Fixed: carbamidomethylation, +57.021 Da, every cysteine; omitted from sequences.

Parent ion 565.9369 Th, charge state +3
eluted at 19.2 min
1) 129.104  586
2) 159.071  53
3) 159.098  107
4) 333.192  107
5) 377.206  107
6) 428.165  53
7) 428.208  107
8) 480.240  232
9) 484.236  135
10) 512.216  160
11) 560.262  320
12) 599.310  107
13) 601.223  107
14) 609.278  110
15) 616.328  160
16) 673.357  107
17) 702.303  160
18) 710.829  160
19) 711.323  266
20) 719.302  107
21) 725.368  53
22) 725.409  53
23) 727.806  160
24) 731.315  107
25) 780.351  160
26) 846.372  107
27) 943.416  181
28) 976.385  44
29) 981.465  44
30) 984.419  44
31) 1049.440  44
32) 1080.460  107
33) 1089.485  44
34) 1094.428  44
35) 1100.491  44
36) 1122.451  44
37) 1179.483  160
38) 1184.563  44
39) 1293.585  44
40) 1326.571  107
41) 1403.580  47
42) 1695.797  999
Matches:
#1 KLESSAHYNADFGKE (prob. 90%)
Chemical formula: C74H110N20O26; Monoisotopic mass: 1694.7900 Da; Precursor mass error: -0.7 ppm; Matched intensity: 50%; From protein: 26S proteasome regulatory subunit 10B homolog A (LOC101492658, A0A1S2Y8C8); Order not fixed by the main ion series: K1-L2, E3-A6, N9-D11, F12-G13, K14-E15
Marked peaks:
1) 129.104  586 = unassigned
2) 159.071  53 = unassigned
3) 159.098  107 = unassigned
4) 333.192  107 = FGK internal
5) 377.206  107 = unassigned
6) 428.165  53 = unassigned
7) 428.208  107 = unassigned
8) 480.240  232 = y(4)
9) 484.236  135 = unassigned
10) 512.216  160 = unassigned
11) 560.262  320 = prec-NH3+++
12) 599.310  107 = b(6)-NH3
13) 601.223  107 = unassigned
14) 609.278  110 = unassigned
15) 616.328  160 = b(6)
16) 673.357  107 = unassigned
17) 702.303  160 = b(13)-NH3++
18) 710.829  160 = b(13)++
19) 711.323  266 = unassigned
20) 719.302  107 = y(13)-NH3++
21) 725.368  53 = unassigned
22) 725.409  53 = unassigned
23) 727.806  160 = y(13)++
24) 731.315  107 = unassigned
25) 780.351  160 = y(7)
26) 846.372  107 = unassigned
27) 943.416  181 = y(8)
28) 976.385  44 = unassigned
29) 981.465  44 = unassigned
30) 984.419  44 = unassigned
31) 1049.440  44 = unassigned
32) 1080.460  107 = y(9)
33) 1089.485  44 = unassigned
34) 1094.428  44 = unassigned
35) 1100.491  44 = unassigned
36) 1122.451  44 = unassigned
37) 1179.483  160 = unassigned
38) 1184.563  44 = unassigned
39) 1293.585  44 = unassigned
40) 1326.571  107 = unassigned
41) 1403.580  47 = unassigned
42) 1695.797  999 = prec

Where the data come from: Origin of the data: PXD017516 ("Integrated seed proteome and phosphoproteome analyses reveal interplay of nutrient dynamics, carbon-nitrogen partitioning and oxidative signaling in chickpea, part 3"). Taxonomy: Cicer arietinum. Digestion: trypsin. MS used: TripleTOF 6600.